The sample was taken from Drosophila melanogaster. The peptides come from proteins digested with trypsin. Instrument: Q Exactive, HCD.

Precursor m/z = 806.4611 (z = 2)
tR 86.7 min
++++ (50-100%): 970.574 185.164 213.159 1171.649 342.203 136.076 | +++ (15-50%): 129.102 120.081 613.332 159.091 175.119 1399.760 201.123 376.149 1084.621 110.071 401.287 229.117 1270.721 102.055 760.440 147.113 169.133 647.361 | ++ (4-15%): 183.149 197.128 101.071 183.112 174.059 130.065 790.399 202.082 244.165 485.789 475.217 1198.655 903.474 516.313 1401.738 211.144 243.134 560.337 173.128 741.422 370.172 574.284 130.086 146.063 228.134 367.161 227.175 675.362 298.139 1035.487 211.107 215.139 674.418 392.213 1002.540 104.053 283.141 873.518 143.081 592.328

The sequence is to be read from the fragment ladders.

Precursor m/z 806.4611, charge 2+, neutral mass 1610.908 Da.

y-ion ladder, read starting at the C-terminus, from H2O plus a proton (19.018):
y1 175.119: +156.101 = R
y3 401.287: +226.168 = possibly L/I + L/I
y4 516.313: +115.026 = D
y5 647.361: +131.048 = M
y6 760.440: +113.079 = L/I
y7 873.518: +113.078 = L/I
y8 970.574: +97.056 = P
y9 1084.621: +114.047 = N
y10 1171.649: +87.028 = S
y11 1270.721: +99.072 = V
y12 1399.760: +129.039 = E
Gap from the last y ion to MH+: 212.15 = perhaps L/I + V (order unknown)

Series: b; read from: N-terminus; start: a proton (1.007):
b2 213.159: +212.152 = perhaps L/I + V (order unknown)
b3 342.203: +129.044 = E

Reading, N- to C-terminus: {212.152}EVSNPLLMD{226.168}R (unresolved stretches are given as masses). Mass does not tell L from I, so L stands for either.

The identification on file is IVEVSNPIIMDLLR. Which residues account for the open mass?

212.152 = IV (calculated 212.152)
226.168 = LL (calculated 226.168)
Peptide mass: 1610.907 Da (calculated).

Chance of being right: 0.99
Fragment ions:
970.574 y8
185.164 a2
213.159 b2
1171.649 y10
342.203 b3
175.119 y1
1399.760 y12
201.123 int. VE-CO
1084.621 y9
401.287 y3
229.117 int. VE
1270.721 y11
102.055 Imm-E
760.440 y6
647.361 y5
183.149 int. PI-CO
202.082 int. SN
485.789 y8^2+
516.313 y4
211.144 int. PI
227.175 int. II
211.107 int. VE-H2O
104.053 Imm-M
873.518 y7